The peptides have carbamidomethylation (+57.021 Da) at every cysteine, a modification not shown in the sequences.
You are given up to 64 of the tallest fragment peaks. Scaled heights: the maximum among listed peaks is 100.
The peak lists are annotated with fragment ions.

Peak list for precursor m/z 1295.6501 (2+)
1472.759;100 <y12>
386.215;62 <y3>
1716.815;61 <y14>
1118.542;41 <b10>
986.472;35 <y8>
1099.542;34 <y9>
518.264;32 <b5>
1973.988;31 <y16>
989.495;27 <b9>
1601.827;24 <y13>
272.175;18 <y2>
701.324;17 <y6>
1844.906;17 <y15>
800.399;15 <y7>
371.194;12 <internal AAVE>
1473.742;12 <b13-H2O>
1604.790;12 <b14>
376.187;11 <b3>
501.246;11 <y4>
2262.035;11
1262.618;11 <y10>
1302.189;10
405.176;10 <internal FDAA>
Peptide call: LFDAAVEKDEPLYLWVAEDNPR, 0.99
Monoisotopic mass: 2589.2751 Da
Matched intensity: 97%
Bonds covered: 15 of 21
Measured neutral mass: 2589.286 Da

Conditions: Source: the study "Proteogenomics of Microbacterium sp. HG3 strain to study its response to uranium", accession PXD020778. Source organism: Microbacterium sp. Experimental condition: strain: HG3. Peptides were produced with trypsin as the protease. MS/MS acquired on Q Exactive HF.